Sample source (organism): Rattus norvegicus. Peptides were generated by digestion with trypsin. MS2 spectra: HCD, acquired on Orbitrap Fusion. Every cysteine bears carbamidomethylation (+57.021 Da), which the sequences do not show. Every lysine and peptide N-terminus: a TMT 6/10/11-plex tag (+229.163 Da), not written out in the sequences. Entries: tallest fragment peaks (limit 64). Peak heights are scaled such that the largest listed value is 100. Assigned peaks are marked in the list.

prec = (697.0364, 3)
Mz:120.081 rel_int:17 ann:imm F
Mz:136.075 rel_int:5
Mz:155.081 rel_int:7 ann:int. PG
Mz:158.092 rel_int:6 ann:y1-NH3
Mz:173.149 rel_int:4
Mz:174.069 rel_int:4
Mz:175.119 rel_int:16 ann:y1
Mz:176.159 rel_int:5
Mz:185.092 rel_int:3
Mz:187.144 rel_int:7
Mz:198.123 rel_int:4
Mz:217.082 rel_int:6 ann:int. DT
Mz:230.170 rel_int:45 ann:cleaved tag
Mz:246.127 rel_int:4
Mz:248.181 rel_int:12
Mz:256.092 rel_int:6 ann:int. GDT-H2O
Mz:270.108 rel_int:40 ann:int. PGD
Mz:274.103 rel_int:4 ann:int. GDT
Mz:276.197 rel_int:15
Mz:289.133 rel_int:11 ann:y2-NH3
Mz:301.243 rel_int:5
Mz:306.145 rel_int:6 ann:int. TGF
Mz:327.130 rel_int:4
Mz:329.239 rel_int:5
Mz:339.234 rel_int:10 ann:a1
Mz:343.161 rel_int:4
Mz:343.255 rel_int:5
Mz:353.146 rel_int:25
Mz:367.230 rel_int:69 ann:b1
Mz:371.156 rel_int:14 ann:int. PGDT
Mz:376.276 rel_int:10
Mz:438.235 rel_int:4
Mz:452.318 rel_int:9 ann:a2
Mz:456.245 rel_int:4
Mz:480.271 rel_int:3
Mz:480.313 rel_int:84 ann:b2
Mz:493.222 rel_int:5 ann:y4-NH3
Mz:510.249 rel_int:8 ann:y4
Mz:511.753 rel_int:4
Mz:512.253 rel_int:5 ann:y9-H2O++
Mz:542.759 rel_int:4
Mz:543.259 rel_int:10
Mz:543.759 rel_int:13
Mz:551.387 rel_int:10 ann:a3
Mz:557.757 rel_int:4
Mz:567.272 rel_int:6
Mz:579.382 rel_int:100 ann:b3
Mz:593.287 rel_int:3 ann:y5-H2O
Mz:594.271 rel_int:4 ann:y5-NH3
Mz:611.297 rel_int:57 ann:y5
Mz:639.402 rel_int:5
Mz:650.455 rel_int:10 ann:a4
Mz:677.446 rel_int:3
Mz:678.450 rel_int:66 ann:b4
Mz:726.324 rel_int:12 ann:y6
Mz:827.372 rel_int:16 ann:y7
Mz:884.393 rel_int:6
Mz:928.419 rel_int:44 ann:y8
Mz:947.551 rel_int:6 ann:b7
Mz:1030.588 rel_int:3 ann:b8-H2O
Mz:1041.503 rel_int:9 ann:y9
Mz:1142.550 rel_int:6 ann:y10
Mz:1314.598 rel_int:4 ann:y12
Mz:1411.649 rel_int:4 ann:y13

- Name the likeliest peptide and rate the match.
  - HLVVPGDTITTDTGFMR (secure, 99%)

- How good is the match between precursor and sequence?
  The expected m/z is 697.0365, making the error -0.1 ppm.

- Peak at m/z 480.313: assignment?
  Ion b2 is the peak at m/z 480.313: the first 2 residues (HL), charge 1+.

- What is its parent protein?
  Exosome complex component RRP4 (Exosc2, A6JU28), residues 25 to 41.